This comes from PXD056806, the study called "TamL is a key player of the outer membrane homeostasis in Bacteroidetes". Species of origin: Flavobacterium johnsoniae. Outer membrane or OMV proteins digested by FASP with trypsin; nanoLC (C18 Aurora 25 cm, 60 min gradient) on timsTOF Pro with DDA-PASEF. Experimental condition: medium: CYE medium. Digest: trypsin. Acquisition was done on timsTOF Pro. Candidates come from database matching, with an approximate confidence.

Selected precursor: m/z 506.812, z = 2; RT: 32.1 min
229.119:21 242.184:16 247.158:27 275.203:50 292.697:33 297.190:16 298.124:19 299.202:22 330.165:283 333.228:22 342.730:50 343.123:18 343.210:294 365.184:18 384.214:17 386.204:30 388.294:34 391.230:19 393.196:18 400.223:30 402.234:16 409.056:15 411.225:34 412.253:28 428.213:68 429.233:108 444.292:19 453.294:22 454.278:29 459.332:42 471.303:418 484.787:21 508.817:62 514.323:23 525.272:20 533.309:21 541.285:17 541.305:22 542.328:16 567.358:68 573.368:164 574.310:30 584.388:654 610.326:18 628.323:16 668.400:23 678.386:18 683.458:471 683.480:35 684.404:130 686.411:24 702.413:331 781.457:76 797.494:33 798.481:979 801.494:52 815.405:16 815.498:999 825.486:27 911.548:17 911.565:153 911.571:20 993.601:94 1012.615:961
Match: TLDVLKPAR (prob. 0.99)
Modifications: none
Explained intensity: 63%
Bonds covered: 6 of 8
Protein: TonB-linked outer membrane protein, SusC/RagA family (SAMN05444388_105177, A0A1M5NZ50)
Taxon: Flavobacterium johnsoniae
Residues the ladder does not order: P7-R9
Peak assignments: 229.119 [int(LD)], 242.184 [int(LK)], 292.697 [y5++], 297.190 [int(KPA)], 330.165 [b3], 343.210 [y3], 391.230 [y7-NH3++], 411.225 [b4-H2O], 429.233 [b4], 453.294 [y4-H2O], 454.278 [y4-NH3], 471.303 [y4], 567.358 [y5-NH3], 584.388 [y5], 683.458 [y6], 781.457 [y7-NH3], 798.481 [y7], 911.565 [y8], 1012.615 [precursor]